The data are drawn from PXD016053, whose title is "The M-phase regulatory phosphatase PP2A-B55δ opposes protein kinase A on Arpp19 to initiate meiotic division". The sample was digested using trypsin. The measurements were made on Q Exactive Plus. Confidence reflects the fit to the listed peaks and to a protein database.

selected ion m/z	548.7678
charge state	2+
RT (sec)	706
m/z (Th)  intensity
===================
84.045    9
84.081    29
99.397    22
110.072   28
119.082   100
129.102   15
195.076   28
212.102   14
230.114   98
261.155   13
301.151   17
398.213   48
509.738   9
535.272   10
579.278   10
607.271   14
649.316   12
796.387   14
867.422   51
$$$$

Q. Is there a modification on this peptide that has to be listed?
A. No modifications to list.

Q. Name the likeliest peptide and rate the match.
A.
* TQAFNHHNK [0.99]

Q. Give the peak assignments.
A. y2 at 261.16, y3 at 398.21, y4 at 535.27, y5 at 649.32, y6 at 796.39, y7 at 867.42, b2 at 230.11, b3 at 301.15, y1-H2O at 129.10, b2-H2O at 212.10, imm(Q-NH3) at 84.05, imm(K-NH3) at 84.08, imm(H) at 110.07

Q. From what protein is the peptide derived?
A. Nuclear migration protein nudC (XELAEV_18015072mg, A0A974HVR8), residues 100 to 108; the same sequence is also encoded elsewhere (other genes: 2).

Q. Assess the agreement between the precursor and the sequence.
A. Error in ppm: +0.1 (calculated m/z 548.7678).

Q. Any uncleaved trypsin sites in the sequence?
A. None present.

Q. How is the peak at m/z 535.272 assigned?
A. mz=535.272; ion=y4; description=the last 4 residues (HHNK), charge 1+